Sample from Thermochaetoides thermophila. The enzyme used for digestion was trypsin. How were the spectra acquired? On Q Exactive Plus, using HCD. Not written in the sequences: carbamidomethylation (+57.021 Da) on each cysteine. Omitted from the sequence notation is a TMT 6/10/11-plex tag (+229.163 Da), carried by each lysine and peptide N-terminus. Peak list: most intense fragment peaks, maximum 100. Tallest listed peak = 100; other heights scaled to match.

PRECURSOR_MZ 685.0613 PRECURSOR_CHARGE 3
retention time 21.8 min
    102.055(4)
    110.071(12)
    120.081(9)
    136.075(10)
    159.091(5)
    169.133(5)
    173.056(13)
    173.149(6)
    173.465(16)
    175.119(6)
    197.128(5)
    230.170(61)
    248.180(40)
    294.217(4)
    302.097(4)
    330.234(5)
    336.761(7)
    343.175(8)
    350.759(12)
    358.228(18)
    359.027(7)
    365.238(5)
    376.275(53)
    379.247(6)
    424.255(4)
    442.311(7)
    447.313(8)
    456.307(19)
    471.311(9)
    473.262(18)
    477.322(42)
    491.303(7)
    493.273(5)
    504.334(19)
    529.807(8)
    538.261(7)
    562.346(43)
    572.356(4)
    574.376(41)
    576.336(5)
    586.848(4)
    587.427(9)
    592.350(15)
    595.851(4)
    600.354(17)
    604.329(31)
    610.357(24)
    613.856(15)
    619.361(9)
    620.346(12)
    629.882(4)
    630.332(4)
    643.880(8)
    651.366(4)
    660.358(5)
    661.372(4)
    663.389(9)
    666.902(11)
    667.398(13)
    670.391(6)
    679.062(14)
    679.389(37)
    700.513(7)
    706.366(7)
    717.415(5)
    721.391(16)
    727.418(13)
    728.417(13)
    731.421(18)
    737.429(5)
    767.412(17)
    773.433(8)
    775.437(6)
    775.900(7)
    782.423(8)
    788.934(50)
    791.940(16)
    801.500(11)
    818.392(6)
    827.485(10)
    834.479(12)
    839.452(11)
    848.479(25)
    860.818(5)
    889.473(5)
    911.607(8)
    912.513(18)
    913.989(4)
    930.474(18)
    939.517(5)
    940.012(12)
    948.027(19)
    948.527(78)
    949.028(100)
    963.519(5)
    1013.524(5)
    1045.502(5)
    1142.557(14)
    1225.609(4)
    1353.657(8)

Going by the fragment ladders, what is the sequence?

A precursor at m/z 685.0613 with charge 3+ means a neutral mass of 2052.162 Da.

y ions: C-terminus first, starting mass water plus a proton (19.018):
y1 376.275: +357.257 = K(+229.16)
y2 491.303: +115.028 = D
y3 620.346: +129.043 = E
y4 767.412: +147.066 = F
y5 930.474: +163.062 = Y
y6 1045.502: +115.028 = D
y7 1142.557: +97.055 = P
y9 1353.657: +211.100 = a gap consistent with N + P
MH+ minus the last y ion: 699.51 = a gap consistent with K(+229.16) + L/I, after taking off the terminal +229.16

b series from the N-terminal end, starting value H+ (1.007):
b1 587.427: +586.420 = K(+229.16) with the terminal +229.16
b2 700.513: +113.086 = L/I
b4 911.607: +211.094 = a gap consistent with N + P

From these steps alone: KL[gap 211.094]PDYFEDK. Each L may be isoleucine.

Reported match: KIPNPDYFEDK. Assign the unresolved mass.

PN accounts for the 211.094 gap (calc. 211.096).
The peptide's calculated mass is 2052.150 Da.

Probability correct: 90%
Annotation: {"tag ion": 230.170, "y1": 376.275, "b6(2+)": 562.346, "b4(2+)": 456.307, "y5": 930.474, "y4": 767.412, "y7": 1142.557, "b2(2+)": 350.759, "y3": 620.346, "b10(2+)": 839.452, "immonium Y": 136.075, "immonium F": 120.081, "b1": 587.427, "b7(2+)": 643.880, "b4": 911.607, "y9": 1353.657, "b2": 700.513, "y2": 491.303, "b8(2+)": 717.415, "y6": 1045.502, "immonium E": 102.055, "b1(2+)": 294.217}